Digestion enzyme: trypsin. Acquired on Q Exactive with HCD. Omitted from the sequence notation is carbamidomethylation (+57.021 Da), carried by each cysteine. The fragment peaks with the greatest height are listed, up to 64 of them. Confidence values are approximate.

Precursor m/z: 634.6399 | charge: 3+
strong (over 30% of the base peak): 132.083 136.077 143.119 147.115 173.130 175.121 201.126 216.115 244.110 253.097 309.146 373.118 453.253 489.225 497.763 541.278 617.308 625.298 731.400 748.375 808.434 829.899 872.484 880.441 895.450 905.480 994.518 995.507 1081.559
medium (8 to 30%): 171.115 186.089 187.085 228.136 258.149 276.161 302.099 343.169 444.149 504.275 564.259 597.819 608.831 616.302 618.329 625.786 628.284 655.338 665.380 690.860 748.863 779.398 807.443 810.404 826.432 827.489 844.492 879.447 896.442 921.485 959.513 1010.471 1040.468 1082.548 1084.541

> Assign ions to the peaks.
136.077,Imm-Y
175.121,y1
216.115,a2
244.110,b2
497.763,y9++
541.278,y10++
597.819,y11++
655.338,y12++
690.860,y13++
748.375,y14++
826.432,y7
829.899,y15++
879.447,y8-H2O
880.441,y8-NH3
994.518,y9
1081.559,y10

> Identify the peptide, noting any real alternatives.
1. GWYDADLSPAGHEEAKR (near certain)

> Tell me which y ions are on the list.
y1, y7, y9, y10, y11, y12, y13, y14 and y15.

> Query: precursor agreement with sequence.
theoretical_mz=634.6307; error=+14.4 ppm.

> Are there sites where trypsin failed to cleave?
n = 1; after K16.